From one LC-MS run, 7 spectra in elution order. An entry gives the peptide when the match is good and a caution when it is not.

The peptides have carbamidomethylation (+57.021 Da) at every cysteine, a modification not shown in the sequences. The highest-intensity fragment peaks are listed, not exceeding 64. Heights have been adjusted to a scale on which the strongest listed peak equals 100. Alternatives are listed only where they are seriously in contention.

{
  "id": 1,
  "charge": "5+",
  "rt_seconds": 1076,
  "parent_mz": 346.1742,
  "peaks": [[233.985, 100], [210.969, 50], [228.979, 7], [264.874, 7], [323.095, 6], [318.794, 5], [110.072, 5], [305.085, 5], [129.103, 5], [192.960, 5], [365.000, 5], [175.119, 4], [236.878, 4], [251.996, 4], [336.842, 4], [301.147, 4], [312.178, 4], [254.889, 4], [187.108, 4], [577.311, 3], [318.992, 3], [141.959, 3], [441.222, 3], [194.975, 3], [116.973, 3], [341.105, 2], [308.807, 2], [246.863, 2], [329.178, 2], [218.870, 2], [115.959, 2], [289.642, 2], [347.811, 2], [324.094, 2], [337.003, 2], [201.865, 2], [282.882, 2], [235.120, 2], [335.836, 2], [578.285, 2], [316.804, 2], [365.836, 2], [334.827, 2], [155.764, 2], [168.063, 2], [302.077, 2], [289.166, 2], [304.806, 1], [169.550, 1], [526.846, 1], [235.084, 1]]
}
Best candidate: DVKPHNVMIDHEHR
Probability: 90%
Calculated monoisotopic mass: 1725.8369 Da; Cleavages seen: 5 of 13; Observed mass: 1725.835 Da
Marked peaks: 175.119: y1 | 312.178: y2 | 441.222: y3 | 578.285: y4 | 289.642: y4^2 | 577.311: b5 | 187.108: a2 | 110.072: imm H

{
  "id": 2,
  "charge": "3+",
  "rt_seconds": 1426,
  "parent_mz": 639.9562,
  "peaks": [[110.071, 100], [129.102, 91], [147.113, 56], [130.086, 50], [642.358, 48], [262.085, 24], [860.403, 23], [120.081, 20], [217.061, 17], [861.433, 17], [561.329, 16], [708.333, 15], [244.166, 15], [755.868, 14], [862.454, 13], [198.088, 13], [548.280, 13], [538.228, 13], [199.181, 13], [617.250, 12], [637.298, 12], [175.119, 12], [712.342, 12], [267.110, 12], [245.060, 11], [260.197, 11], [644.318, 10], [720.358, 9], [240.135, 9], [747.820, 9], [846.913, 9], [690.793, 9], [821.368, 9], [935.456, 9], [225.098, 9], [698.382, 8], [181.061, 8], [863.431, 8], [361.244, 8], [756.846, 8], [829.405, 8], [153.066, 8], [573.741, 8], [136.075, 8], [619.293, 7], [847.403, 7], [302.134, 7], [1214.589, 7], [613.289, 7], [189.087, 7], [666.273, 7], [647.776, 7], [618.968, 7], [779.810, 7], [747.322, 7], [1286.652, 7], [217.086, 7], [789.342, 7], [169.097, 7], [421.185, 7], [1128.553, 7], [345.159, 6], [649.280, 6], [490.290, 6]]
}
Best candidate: M(ox)NFSHGTHEYHAETIK
Probability: 99%
Calculated monoisotopic mass: 1916.8475 Da; Cleavages seen: 7 of 15; Observed mass: 1916.847 Da
Marked peaks: 147.113: y1 | 260.197: y2 | 361.244: y3 | 490.290: y4 | 561.329: y5 | 698.382: y6 | 262.085: b2 | 129.102: y1-H2O | 130.086: y1-NH3 | 198.088: b2-CH4SO | 245.060: b2-NH3 | 345.159: b3-CH4SO | 302.134: int AET | 110.071: imm H | 120.081: imm F | 136.075: imm Y

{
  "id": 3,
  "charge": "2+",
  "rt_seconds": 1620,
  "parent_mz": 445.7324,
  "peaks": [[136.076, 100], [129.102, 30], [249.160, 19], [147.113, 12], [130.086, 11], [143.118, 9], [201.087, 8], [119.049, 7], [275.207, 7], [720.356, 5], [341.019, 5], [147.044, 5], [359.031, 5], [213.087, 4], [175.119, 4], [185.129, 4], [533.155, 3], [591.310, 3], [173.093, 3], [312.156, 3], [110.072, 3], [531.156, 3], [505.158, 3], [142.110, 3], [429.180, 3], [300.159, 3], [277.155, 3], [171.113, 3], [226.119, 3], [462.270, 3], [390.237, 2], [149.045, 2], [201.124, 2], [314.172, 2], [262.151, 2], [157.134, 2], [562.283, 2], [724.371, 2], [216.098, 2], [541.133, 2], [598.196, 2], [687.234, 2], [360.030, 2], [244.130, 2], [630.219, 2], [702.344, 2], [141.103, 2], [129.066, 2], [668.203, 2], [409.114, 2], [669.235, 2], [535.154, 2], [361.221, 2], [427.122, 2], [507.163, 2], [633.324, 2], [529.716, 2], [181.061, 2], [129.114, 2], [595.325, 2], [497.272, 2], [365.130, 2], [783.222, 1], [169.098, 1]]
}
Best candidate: GLEETVSR
Probability: 90%
Calculated monoisotopic mass: 889.4505 Da; Cleavages seen: 6 of 7; Observed mass: 889.450 Da
Marked peaks: 175.119: y1 | 262.151: y2 | 361.221: y3 | 462.270: y4 | 591.310: y5 | 720.356: y6 | 171.113: b2 | 300.159: b3 | 702.344: y6-H2O | 143.118: a2 | 129.114: imm R

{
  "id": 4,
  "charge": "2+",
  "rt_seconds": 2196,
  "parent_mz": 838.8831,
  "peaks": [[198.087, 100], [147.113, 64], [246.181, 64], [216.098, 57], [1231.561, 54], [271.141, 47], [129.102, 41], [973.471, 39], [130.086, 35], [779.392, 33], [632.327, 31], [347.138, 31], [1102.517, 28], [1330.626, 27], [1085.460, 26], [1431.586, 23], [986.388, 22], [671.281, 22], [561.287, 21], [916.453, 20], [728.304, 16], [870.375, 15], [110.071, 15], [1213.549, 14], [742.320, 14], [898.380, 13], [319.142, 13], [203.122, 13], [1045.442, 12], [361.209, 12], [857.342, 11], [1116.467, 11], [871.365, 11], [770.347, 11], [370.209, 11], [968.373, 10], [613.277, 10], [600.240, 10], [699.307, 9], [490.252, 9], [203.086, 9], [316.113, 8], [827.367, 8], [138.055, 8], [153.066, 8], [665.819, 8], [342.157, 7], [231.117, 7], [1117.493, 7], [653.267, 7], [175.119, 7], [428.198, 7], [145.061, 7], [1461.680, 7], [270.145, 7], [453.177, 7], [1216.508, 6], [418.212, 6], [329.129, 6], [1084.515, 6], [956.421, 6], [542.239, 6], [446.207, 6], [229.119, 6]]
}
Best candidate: GSAMVEEGHFAAEDVK
Probability: 99%
Calculated monoisotopic mass: 1675.7512 Da; Cleavages seen: 14 of 15; Observed mass: 1675.752 Da
Marked peaks: 147.113: y1 | 246.181: y2 | 361.209: y3 | 490.252: y4 | 561.287: y5 | 632.327: y6 | 779.392: y7 | 916.453: y8 | 973.471: y9 | 1102.517: y10 | 1231.561: y11 | 1330.626: y12 | 665.819: y12^2 | 1461.680: y13 | 145.061: b2 | 216.098: b3 | 347.138: b4 | 446.207: b5 | 898.380: b9 | 1045.442: b10 | 1116.467: b11 | 1431.586: b14 | 129.102: y1-H2O | 130.086: y1-NH3 | 1084.515: y10-H2O | 1213.549: y11-H2O | 198.087: b3-H2O | 329.129: b4-H2O | 428.198: b5-H2O | 319.142: a4 | 418.212: a5 | 870.375: a9 | 203.086: int AM | 203.122: int MV-CO | 229.119: int VE | 231.117: int MV | 316.113: int EEG | 342.157: int GHF | 110.071: imm H

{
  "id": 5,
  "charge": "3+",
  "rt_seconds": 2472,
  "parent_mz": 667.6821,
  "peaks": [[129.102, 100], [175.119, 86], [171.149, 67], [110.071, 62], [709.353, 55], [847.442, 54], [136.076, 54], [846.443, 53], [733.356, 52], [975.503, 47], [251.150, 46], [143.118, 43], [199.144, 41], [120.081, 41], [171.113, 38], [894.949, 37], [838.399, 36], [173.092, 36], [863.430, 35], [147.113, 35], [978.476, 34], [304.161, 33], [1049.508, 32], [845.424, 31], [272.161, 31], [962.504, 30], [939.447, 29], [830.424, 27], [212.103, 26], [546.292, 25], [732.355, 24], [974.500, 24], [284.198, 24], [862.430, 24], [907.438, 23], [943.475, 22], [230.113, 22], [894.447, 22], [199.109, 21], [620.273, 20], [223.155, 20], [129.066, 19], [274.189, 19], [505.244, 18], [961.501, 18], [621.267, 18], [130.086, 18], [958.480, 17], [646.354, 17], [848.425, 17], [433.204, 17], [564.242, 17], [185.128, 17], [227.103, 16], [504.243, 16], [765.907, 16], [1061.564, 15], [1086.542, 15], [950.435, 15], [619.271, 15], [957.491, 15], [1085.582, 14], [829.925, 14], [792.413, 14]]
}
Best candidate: VVLHLKEDQTEYLEER
Probability: 99%
Calculated monoisotopic mass: 2000.0215 Da; Cleavages seen: 9 of 15; Observed mass: 2000.024 Da
Marked peaks: 175.119: y1 | 304.161: y2 | 433.204: y3 | 546.292: y4 | 709.353: y5 | 838.399: y6 | 939.447: y7 | 845.424: y13^2 | 199.144: b2 | 1049.508: y8-H2O | 171.149: a2 | 110.071: imm H | 136.076: imm Y

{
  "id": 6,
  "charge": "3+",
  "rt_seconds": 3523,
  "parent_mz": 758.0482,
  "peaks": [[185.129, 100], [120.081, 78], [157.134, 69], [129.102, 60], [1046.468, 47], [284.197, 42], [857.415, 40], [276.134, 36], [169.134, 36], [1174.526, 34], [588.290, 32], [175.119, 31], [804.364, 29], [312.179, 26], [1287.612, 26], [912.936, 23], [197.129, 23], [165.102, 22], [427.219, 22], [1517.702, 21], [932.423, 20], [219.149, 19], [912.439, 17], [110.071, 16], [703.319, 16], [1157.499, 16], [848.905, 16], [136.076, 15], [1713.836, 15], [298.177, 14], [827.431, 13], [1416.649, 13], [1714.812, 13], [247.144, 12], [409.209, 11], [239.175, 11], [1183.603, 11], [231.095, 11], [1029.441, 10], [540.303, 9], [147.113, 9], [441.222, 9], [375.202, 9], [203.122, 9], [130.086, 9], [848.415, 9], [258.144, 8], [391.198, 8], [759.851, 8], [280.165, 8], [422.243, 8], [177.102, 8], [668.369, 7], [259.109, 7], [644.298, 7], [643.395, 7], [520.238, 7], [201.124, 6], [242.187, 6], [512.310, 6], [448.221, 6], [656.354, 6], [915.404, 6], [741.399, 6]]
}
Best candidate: ALVFQPVTELQNQTDFEHR
Probability: 99%
Calculated monoisotopic mass: 2271.1284 Da; Cleavages seen: 15 of 18; Observed mass: 2271.123 Da
Marked peaks: 175.119: y1 | 312.179: y2 | 441.222: y3 | 588.290: y4 | 703.319: y5 | 804.364: y6 | 932.423: y7 | 1046.468: y8 | 1174.526: y9 | 1287.612: y10 | 1416.649: y11 | 1517.702: y12 | 1713.836: y14 | 857.415: y14^2 | 185.129: b2 | 284.197: b3 | 915.404: y7-NH3 | 1029.441: y8-NH3 | 1157.499: y9-NH3 | 848.415: y14-H2O^2 | 848.905: y14-NH3^2 | 912.439: y15-H2O^2 | 912.936: y15-NH3^2 | 157.134: a2 | 169.134: int PV-CO | 197.129: int PV | 201.124: int VT | 219.149: int VF-CO | 247.144: int VF | 276.134: int FQ | 280.165: int PVT-H2O | 298.177: int PVT | 375.202: int VFQ | 427.219: int PVTE | 540.303: int PVTEL | 110.071: imm H | 120.081: imm F
Another precursor seems to contribute: GFKDQIYEIFQK (2+), giving 147.113: y1 | 422.243: y3 | 448.221: b4 | 827.431: y6 | 1183.603: y9

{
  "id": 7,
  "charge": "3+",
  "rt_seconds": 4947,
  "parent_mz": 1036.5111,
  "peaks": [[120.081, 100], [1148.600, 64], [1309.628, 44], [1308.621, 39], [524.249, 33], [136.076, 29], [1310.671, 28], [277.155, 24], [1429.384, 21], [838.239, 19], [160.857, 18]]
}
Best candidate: YIVFFFYPLDFTFVCPTEIIAFSDR
Probability: 60%
Observed mass: 3106.511 Da
Marked peaks: 524.249: y4 | 1148.600: y10 | 1308.621: y11 | 277.155: b2 | 120.081: imm F | 136.076: imm Y | 1309.628: y11 iso1

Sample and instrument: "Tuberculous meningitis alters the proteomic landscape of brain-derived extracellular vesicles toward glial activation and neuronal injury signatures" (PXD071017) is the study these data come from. The sample is from Oryctolagus cuniculus. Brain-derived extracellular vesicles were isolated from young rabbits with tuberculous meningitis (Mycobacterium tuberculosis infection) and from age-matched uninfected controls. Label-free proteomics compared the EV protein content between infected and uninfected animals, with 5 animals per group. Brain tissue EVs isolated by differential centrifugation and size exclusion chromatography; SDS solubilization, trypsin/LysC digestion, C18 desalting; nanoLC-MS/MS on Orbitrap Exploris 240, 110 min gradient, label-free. Protein digestion was performed with trypsin. Source instrument: Orbitrap Exploris 240.